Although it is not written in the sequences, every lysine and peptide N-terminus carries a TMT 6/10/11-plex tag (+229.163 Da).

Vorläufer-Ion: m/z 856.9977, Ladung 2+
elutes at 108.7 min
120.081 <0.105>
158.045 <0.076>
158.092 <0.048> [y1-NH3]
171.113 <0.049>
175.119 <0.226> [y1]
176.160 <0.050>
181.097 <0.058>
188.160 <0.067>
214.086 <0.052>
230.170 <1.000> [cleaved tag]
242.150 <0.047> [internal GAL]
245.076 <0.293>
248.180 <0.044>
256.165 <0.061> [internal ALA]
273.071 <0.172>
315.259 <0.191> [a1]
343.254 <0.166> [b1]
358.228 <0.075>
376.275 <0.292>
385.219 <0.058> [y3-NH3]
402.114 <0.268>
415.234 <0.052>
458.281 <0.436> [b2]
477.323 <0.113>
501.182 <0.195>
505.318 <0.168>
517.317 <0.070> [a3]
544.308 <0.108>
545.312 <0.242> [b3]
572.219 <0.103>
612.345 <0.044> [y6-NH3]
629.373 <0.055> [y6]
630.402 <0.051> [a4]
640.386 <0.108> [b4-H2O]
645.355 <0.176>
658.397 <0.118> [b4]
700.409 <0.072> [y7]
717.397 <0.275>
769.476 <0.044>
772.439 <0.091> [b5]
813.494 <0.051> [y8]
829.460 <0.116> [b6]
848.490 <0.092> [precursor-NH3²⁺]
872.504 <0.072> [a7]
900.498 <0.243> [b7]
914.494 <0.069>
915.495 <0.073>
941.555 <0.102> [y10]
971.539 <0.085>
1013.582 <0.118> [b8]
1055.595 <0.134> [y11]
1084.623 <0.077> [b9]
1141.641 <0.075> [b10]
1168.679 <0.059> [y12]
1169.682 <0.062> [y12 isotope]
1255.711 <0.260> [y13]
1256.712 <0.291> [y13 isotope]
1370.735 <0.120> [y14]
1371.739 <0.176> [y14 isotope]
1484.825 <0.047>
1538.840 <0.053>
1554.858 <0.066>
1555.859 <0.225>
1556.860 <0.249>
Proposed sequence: IDSLNGALAGLGNLR (confidence 99%)
Formula: C71[13C]4H130N21[15N]O23
Error: +1.4 ppm
Matched intensity: 58%
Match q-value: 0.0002
Residues the ladder does not order: L11-L14
Likely also present: GAWTPTAMEFM[+15.9949]QPSFYTK (3+, m/z 856.43): b2 358.23, y1 376.28, y2 477.32, b3 544.31, b4 645.36, b7 914.49, y6 971.54

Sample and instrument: The sample material stems from Drosophila melanogaster. Conditions of this sample: run type: fraction series; strain: w1118; material: thorax (skeletal muscle), male; mixed conditions: age 1 week and 8 weeks; fraction: 9. Enzyme used for proteolysis: trypsin. How were the spectra acquired? On Orbitrap Fusion, using HCD.